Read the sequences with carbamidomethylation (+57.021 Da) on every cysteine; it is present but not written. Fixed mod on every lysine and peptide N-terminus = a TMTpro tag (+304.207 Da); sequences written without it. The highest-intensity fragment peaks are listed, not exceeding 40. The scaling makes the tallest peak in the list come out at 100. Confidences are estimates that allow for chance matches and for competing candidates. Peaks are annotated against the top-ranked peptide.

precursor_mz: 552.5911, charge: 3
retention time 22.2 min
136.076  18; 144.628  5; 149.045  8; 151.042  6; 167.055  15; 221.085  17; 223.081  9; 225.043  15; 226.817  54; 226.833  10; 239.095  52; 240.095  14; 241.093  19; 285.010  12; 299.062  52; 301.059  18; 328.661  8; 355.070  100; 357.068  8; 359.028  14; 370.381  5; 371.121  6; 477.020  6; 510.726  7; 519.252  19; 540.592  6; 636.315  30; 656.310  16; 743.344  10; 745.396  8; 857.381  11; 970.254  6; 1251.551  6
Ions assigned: 519.252 [y4] | 656.310 [y5 +H] | 328.661 [y5 2+] | 743.344 [y6 +S] | 857.381 [y7 +N] | 510.726 [y8 2+ +Y] | 636.315 [b3 +SED] | 1251.551 [b8] | 136.076 [immonium Y]
Rank 1: SEDYNSHNTER
Assignment confidence: confident
Other candidates: none in contention
Elemental formula: C61[13C]7H103N19[15N]2O27
Calculated mass: 1654.7508 Da
Precursor mass error: +0.4 ppm
Backbone bonds with an ion: 6 of 10
From protein: UDP-glucose 4-epimerase (capE, Q6MME2)
Protein positions: 308-318
Precursor neutral mass: 1654.751 Da

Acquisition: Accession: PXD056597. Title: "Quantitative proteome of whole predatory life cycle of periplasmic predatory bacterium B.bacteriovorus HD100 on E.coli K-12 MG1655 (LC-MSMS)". The sample is from Bdellovibrio bacteriovorus HD100. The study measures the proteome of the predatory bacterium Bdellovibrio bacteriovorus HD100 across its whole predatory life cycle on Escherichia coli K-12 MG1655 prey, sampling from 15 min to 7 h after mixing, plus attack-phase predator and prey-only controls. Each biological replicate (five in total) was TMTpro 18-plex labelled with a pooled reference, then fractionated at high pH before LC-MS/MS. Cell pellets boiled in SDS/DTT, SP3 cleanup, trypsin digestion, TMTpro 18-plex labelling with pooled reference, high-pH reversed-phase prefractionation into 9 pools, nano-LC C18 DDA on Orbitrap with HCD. Sample details: strain: HD100 and K-12 MG1655; material: cell pellet; genotype: wild type; medium: Ca/HEPES buffer. Digestion of the proteins employed trypsin. Instrument | Orbitrap Fusion Lumos.